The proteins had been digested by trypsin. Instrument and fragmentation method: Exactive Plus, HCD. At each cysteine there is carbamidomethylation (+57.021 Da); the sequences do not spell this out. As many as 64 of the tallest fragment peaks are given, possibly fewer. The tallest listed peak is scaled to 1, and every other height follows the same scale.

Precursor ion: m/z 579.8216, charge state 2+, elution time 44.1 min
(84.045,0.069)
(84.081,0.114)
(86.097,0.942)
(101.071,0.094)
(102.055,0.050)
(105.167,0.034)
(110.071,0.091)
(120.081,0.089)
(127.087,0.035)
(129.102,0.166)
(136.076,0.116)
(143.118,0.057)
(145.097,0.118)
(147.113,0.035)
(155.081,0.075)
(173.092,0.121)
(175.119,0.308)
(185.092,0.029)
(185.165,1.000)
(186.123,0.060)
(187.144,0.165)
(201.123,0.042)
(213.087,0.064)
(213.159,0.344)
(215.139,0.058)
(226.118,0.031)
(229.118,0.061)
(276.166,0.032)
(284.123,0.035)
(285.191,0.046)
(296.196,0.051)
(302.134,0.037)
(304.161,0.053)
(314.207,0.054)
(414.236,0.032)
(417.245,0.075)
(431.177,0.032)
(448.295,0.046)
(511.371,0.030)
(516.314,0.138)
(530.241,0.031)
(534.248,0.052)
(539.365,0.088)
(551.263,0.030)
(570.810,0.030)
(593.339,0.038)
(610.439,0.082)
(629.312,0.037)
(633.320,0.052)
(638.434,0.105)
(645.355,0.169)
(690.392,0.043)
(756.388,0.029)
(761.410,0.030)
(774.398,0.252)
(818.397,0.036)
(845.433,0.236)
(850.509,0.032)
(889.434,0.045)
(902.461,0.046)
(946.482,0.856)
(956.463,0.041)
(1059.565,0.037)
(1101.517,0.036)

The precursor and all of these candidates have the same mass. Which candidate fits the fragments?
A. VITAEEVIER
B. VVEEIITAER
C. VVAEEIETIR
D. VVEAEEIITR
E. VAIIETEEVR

A, peptide VITAEEVIER. Totals of matched b and y ions: 11 for A, 3 for B, 2 for C, 3 for D and 3 for E.

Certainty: 99%
Fragment ions: imm(E-H2O) = 84.05 | imm(L/I) = 86.10 | imm(E) = 102.06 | internal TA-CO = 145.10 | internal TA-H2O = 155.08 | internal TA = 173.09 | y1 = 175.12 | a2 = 185.17 | internal IT-CO = 187.14 | internal EV-CO = 201.12 | b2 = 213.16 | internal IT = 215.14 | internal EV = 229.12 | internal TAE-H2O = 284.12 | b3-H2O = 296.20 | internal TAE = 302.13 | y2 = 304.16 | b3 = 314.21 | y3 = 417.25 | internal TAEE = 431.18 | y4 = 516.31 | p-H2O++ = 570.81 | y5 = 645.36 | y6-H2O = 756.39 | y6 = 774.40 | y7 = 845.43 | y8 = 946.48 | y9 = 1059.57